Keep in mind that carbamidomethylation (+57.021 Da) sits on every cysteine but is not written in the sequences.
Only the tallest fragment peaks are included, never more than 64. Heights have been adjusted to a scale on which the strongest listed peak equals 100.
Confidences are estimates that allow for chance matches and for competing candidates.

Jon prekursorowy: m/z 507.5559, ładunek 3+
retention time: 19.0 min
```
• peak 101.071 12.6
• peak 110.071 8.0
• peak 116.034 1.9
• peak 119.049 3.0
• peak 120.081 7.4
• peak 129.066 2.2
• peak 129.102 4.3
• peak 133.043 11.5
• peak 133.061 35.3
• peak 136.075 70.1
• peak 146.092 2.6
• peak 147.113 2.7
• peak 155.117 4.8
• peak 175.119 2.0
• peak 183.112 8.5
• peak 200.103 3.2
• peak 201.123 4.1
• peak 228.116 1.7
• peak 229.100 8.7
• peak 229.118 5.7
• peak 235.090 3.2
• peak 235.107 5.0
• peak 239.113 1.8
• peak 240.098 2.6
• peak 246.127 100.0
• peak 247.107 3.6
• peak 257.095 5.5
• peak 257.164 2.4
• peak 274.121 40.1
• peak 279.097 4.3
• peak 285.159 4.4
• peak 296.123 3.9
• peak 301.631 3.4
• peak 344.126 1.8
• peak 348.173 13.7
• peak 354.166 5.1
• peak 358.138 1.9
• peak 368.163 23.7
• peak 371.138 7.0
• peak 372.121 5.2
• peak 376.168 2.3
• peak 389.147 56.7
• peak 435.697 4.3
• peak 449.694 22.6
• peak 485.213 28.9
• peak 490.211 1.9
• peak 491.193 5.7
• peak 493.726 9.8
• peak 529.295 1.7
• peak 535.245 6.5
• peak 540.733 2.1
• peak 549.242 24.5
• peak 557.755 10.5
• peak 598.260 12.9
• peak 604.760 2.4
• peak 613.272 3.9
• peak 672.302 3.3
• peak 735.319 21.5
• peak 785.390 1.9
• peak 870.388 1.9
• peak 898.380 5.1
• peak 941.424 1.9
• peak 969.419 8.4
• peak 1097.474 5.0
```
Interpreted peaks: 136.075 [immonium Y]; 133.061 [y1]; 485.213 [b7(2+)]; 549.242 [b8(2+)]; 368.163 [b5(2+)]; 449.694 [b6(2+)]; 735.319 [b5]; 598.260 [b4]; 101.071 [immonium Q]; 969.419 [b7]; 110.071 [immonium H]; 898.380 [b6]; 235.107 [int YA]; 1097.474 [b8]; 279.097 [y2-NH3]; 613.272 [b9(2+)]; 296.123 [y2]; 200.103 [int AQ]; 604.760 [b9-NH3(2+)]; 540.733 [b8-NH3(2+)]; 870.388 [a6]; 116.034 [y1-NH3]; 941.424 [a7]
Putative IDs: {"RYYDHYAQQYN": "99%"}
PTMs: none; Chemical formula: C69H89N19O21; Bonds covered: 7 of 10; Precursor neutral mass: 1519.646 Da

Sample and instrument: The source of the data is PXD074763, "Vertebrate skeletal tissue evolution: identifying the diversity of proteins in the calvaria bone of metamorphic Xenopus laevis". Sample from Xenopus laevis. Sample details: material: calvaria bone (frontoparietal); time: stage NF60 (metamorphic tadpole). The peptides result from digestion with trypsin. Which instrument and fragmentation? Q Exactive HF-X and HCD.